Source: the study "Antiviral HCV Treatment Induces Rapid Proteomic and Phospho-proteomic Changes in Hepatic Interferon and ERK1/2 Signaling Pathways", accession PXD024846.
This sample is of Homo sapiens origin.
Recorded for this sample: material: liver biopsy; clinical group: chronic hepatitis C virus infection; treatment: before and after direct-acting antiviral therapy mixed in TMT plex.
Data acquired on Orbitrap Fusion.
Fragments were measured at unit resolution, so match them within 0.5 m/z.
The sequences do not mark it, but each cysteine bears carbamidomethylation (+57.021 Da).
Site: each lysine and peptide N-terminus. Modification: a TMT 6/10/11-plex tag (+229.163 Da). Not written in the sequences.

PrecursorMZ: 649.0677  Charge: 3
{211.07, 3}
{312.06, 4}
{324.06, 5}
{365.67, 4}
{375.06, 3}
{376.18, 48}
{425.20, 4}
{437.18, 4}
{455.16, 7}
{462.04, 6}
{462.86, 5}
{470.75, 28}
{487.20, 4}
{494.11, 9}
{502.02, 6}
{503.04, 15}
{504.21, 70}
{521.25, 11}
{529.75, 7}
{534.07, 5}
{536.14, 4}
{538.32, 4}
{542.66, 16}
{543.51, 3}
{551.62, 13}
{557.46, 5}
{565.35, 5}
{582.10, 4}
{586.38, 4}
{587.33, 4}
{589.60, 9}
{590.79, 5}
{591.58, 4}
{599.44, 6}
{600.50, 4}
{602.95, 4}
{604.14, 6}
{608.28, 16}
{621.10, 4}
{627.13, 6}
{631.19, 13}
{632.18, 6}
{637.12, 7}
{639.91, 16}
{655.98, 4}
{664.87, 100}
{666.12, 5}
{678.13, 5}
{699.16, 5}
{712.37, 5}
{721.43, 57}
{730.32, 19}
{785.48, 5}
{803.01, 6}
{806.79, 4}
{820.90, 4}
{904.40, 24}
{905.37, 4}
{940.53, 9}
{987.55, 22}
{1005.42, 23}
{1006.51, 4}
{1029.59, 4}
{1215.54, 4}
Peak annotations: none
Matches: no peptide assigned